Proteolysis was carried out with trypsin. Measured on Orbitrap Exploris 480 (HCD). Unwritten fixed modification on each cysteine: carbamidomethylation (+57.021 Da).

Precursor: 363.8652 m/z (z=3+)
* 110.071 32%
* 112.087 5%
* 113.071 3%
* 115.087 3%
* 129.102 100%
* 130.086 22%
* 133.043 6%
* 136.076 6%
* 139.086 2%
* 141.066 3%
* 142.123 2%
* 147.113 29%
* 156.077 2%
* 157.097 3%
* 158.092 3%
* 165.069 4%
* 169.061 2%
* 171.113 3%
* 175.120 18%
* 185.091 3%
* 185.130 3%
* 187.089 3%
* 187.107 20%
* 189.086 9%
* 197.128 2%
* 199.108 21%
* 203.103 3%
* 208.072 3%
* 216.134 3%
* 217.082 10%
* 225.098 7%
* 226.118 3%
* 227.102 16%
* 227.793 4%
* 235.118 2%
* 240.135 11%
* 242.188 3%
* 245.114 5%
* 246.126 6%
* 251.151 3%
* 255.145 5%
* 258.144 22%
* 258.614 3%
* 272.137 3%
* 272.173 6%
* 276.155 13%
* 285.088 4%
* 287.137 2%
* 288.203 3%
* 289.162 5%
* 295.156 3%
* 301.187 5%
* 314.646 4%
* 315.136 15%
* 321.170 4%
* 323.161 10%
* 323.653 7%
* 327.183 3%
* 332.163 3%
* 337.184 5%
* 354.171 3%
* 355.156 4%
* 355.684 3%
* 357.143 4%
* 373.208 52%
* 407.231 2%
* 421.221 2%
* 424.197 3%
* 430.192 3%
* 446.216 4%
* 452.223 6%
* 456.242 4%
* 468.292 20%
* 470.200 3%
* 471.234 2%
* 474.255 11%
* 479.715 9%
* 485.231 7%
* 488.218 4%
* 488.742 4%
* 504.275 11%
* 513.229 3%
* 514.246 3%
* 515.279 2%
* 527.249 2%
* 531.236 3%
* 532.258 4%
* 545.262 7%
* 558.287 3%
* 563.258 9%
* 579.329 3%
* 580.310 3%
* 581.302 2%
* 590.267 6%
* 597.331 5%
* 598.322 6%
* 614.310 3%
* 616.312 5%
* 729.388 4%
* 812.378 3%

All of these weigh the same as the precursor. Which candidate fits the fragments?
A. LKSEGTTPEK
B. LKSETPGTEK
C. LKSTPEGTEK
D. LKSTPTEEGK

Final answer: A, LKSEGTTPEK. Matching b and y ions: 8 for A, 4 for B, 5 for C and 4 for D.

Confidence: 99%
Peaks accounted for:
129.102,y1-H2O
373.208,y3
147.113,y1
130.086,y1-NH3
258.144,b5^2
187.107,y3^2
276.155,y2
474.255,y4
598.322,b6-H2O
456.242,y4-H2O
242.188,b2
614.310,y6-H2O
515.279,b5